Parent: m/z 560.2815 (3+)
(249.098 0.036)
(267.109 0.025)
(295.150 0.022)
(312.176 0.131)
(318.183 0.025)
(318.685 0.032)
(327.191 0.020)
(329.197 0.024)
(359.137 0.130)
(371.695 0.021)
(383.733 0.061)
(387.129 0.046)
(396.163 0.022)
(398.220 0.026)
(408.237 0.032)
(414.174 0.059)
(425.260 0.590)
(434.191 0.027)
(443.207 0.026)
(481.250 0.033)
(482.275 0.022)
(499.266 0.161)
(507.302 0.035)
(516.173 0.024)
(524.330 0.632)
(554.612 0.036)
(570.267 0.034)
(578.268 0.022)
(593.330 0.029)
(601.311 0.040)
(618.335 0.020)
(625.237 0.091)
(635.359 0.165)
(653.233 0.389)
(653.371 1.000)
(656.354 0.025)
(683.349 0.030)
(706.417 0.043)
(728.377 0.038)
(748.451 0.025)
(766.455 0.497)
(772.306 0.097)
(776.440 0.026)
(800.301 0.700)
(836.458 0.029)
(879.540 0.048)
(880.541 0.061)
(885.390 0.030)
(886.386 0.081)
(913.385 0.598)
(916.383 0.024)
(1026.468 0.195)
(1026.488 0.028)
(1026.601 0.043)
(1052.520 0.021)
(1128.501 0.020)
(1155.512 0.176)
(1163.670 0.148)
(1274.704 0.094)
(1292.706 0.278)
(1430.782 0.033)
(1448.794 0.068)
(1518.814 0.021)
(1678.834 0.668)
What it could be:
  C(+39.99)SGVEHFILEVIHR, favoured
Measured neutral mass: 1677.823 Da
Fragment matches: 312.176 is y2+ | 425.260 is y3+ | 524.330 is y4+ | 653.371 is y5+ | 327.191 is y5++ | 766.455 is y6+ | 383.733 is y6++ | 879.540 is y7+ | 1026.601 is y8+ | 1163.670 is y9+ | 1292.706 is y10+ | 1448.794 is y12+ | 387.129 is b4+ | 516.173 is b5+ | 653.233 is b6+ | 800.301 is b7+ | 913.385 is b8+ | 1026.468 is b9+ | 1155.512 is b10+ | 295.150 is y2-NH3+ | 408.237 is y3-NH3+ | 507.302 is y4-NH3+ | 635.359 is y5-H2O+ | 318.183 is y5-H2O++ | 748.451 is y6-H2O+ | 1274.704 is y10-H2O+ | 1430.782 is y12-H2O+ | 1518.814 is y13-NH3+ | 359.137 is a4+ | 625.237 is a6+ | 772.306 is a7+ | 885.390 is a8+ | 554.612 is precursor-NH3+++ | 1678.834 is precursor+ | 249.098 is EH-H2O internal | 267.109 is EH internal | 396.163 is EHF-H2O internal | 398.220 is HFI internal | 414.174 is EHF internal

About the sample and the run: The origin of the sample is Mus musculus. Sample details: treatment: proximity-dependent biotinylation of Lima1 interactors; extract: anti-biotin antibody enrichment of biotinylated peptides. Peptides were produced with trypsin as the protease. Instrument | timsTOF Pro. Charge deconvolution was applied to those fragments whose charge was readable.